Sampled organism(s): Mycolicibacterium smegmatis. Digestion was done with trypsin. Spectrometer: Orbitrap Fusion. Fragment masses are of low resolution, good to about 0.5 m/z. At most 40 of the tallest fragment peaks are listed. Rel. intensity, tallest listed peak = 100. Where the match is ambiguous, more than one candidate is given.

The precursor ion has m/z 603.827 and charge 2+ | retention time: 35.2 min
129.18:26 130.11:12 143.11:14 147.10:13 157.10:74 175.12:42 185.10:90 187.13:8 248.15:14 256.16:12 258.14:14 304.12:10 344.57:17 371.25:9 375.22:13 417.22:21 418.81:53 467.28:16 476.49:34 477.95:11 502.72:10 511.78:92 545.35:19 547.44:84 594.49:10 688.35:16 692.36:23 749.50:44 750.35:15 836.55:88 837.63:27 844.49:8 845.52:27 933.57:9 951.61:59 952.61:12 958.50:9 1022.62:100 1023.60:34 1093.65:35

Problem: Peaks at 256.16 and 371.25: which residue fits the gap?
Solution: The separation is 115.09, consistent with aspartate (D) at residue mass 115.03.

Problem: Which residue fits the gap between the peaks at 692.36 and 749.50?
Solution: The spacing of 57.14 matches glycine (G), whose residue mass is 57.02.

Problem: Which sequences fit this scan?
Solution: LAADSGFKLER
How sure: confident, 99%

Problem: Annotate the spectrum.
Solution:
mz,ion
1022.62,y9
511.78,y9++
185.10,b2
836.55,y7
547.44,y10++
157.10,a2 or y1-H2O
951.61,y8
418.81,y7++
749.50,y6
175.12,y1
1093.65,y10
476.49,y8++
1023.60,y9 M+1
837.63,y7 M+1
692.36,y5
417.22,y3
545.35,y4
467.28,y8-H2O++
750.35,y6 M+1
375.22,y6++
256.16,b3
952.61,y8 M+1
304.12,y2
933.57,y8-H2O
371.25,b4

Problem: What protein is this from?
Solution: Methoxy mycolic acid synthase 1 (MSMEG_0913, A0QQX8), residues 217 to 227.

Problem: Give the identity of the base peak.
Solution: m/z 1022.62 represents y9, namely the last 9 residues (ADSGFKLER), charge 1+.

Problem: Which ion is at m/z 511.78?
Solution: m/z 511.78 is labelled y9++, which refers to the last 9 residues (ADSGFKLER), charge 2+.

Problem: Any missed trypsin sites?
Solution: missed=1; after K8.